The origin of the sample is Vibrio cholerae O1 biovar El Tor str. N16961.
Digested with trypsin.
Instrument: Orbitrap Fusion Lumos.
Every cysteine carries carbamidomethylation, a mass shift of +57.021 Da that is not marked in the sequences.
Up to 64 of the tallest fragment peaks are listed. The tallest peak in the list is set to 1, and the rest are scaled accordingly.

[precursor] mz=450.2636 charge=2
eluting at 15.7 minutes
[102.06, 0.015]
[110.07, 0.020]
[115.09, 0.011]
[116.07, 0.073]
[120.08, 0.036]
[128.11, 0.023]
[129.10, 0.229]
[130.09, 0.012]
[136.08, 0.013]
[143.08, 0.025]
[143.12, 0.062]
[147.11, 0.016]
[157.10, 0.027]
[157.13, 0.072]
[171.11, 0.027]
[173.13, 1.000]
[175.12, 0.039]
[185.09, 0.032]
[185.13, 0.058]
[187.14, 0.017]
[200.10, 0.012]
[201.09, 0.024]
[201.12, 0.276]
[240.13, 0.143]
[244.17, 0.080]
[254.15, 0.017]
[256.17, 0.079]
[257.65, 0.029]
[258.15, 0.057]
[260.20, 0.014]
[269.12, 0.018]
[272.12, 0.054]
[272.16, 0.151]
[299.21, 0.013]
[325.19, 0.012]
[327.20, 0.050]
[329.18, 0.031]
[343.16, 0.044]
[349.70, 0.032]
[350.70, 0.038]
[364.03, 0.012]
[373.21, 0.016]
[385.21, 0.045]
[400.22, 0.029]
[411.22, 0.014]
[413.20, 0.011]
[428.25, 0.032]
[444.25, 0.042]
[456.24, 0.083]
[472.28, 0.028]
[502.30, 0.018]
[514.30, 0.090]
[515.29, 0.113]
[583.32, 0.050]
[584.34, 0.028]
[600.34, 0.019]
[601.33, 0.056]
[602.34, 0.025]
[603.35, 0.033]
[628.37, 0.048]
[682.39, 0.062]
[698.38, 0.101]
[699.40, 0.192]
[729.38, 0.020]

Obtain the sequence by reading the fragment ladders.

Precursor neutral mass is 898.513 Da (m/z 450.2636, charge state 2+).

y-ion series, C-terminus onward, starting at 19.018 (water plus a proton):
y1 116.07: +97.05 = P
y2 244.17: +128.10 = K
y3 373.21: +129.04 = E
y4 444.25: +71.04 = A
y5 515.29: +71.04 = A
y6 628.37: +113.08 = L/I
y7 699.40: +71.03 = A
Interval from the last y ion to the full peptide (MH+): 200.12 = a gap consistent with L/I + S, or T + V

Reading from the N-terminal end, the b series starts at a proton (1.007):
b2 201.12: +200.11 = a gap consistent with L/I + S, or T + V
b3 272.16: +71.04 = A

Sequence with mass gaps: {200.11}ALAAEKP. Read L as L or I.

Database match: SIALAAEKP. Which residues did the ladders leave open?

200.11: SI, 200.116 by calculation
Calculated mass 898.512 Da; observed 898.513 Da.

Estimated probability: 99%
Identified fragments:
* 102.06 = imm(E)
* 115.09 = int(AA-28)
* 116.07 = y1
* 143.08 = int(AA)
* 157.13 = int(IA-28)
* 173.13 = a2
* 185.13 = int(IA)
* 201.09 = int(AE)
* 201.12 = b2
* 244.17 = y2
* 254.15 = b3-18
* 256.17 = int(ALA)
* 258.15 = y5^2+
* 272.12 = int(AAE)
* 272.16 = b3
* 327.20 = int(ALAA)
* 329.18 = int(AEK)
* 373.21 = y3
* 385.21 = int(LAAE)
* 400.22 = int(AAEK)
* 444.25 = y4
* 515.29 = y5
* 628.37 = y6
* 699.40 = y7